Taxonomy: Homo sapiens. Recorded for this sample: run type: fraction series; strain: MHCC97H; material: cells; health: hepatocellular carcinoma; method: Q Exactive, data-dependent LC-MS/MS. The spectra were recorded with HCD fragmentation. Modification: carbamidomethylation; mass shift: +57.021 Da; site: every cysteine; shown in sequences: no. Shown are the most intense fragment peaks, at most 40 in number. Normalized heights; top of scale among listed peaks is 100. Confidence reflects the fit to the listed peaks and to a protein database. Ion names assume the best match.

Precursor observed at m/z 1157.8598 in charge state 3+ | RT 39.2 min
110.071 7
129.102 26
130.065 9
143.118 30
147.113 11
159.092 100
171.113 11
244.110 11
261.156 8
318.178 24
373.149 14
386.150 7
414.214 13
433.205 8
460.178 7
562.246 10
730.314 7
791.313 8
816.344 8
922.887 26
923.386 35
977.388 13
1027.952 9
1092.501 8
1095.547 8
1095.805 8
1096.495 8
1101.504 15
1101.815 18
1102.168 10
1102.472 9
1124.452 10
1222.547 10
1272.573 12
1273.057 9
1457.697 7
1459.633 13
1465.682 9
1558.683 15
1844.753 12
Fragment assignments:
- y1, 147.113
- y2, 261.156
- y3, 318.178
- y4, 433.205
- y5, 562.246
- y7, 791.313
- y8, 977.388
- y9, 1124.452
- y12, 1459.633
- y12^2, 730.314
- y15, 1844.753
- y15^2, 922.887
- y17^2, 1027.952
- y20^2, 1222.547
- b2, 171.113
- b4, 414.214
- b8, 816.344
- y1-18, 129.102
- a2, 143.118
- internal WG, 244.110
- internal WGE, 373.149
- internal PCQ, 386.150
- immonium H, 110.071
- immonium W, 159.092
- y15^2 M+1, 923.386
Proposed peptide: AVWGESGELVCTKPIPCQPTHFWNDEN[Deamidated]GNK
Estimated probability: 99%
Alternatives: none
Molecular formula: C152H223N41O49S2
Precursor error: -2.4 ppm
Source protein: Acetoacetyl-CoA synthetase (AACS, Q86V21)
Neutral mass: 3470.558 Da
Stretches of unproven order: A1-V2, W3-G4, E5-E8, L9-V10, C11-K13, P14-I15, P16-Q18, P19-H21, N24-D25